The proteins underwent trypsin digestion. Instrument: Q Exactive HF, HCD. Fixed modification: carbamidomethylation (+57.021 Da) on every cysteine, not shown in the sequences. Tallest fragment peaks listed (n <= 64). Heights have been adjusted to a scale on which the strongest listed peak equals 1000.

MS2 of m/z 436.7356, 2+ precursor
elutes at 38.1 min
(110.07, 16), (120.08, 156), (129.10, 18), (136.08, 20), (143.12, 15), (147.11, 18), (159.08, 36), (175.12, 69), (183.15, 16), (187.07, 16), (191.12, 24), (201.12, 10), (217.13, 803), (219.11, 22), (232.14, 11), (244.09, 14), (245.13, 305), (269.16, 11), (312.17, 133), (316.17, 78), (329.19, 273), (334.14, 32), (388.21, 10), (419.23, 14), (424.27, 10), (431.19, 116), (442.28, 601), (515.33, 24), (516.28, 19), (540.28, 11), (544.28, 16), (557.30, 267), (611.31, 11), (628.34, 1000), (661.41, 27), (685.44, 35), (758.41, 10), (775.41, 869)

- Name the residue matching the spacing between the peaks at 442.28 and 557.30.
  Gap 115.02: aspartate (D), residue mass 115.03.

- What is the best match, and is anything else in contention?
  PFADIPGR 99%

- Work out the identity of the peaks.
  120.08 imm(F), 159.08 internal AD-CO, 175.12 y1, 187.07 internal AD, 191.12 internal FA-CO, 217.13 a2, 219.11 internal FA, 232.14 y2, 245.13 b2, 312.17 y3-NH3, 316.17 b3, 329.19 y3, 334.14 internal FAD, 388.21 y7(2+), 424.27 y4-H2O, 431.19 b4, 442.28 y4, 516.28 a5, 540.28 y5-NH3, 544.28 b5, 557.30 y5, 611.31 y6-NH3, 628.34 y6, 775.41 y7

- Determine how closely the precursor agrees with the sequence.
  By calculation the m/z is 436.7349, which means an error of +1.7 ppm.

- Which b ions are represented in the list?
  b2, b3, b4 and b5.

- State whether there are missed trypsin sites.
  None were missed.

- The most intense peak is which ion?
  m/z 628.34: y6, the last 6 residues (ADIPGR), charge 1+.